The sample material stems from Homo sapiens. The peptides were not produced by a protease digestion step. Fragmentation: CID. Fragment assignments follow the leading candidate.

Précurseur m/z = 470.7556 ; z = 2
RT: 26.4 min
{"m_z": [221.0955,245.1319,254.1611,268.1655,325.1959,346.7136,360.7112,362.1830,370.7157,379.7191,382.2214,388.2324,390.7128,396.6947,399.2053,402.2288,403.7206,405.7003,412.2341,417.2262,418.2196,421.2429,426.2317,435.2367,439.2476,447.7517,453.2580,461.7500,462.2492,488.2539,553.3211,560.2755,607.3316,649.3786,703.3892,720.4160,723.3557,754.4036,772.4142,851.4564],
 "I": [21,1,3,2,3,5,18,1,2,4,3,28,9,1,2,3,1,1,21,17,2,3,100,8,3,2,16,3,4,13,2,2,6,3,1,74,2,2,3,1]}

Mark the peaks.
221.0955 y2 | 488.2539 y5 | 772.4142 y7 | 435.2367 y8 2+ | 325.1959 b3 | 453.2580 b4 | 607.3316 b6 | 720.4160 b7 | 360.7112 b7 2+ | 851.4564 b8 | 426.2317 b8 2+ | 703.3892 b7-NH3 | 417.2262 b8-H2O 2+ | 461.7500 parent-H2O 2+ | 245.1319 LM internal | 254.1611 PR internal | 268.1655 PGL internal | 382.2214 PRQ internal | 399.2053 PGLM internal | 649.3786 PRQPGL internal | 462.2492 parent-H2O 2+ M+1

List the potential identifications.
* APRQPGLMA (confidence 99%)

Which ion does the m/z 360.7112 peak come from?
m/z 360.7112 is due to b7 2+, that is, the first 7 residues (APRQPGL), charge 2+.

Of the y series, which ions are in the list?
y2, y5, y7 and y8.

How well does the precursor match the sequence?
Error +0.7 ppm vs. calculated m/z 470.7553.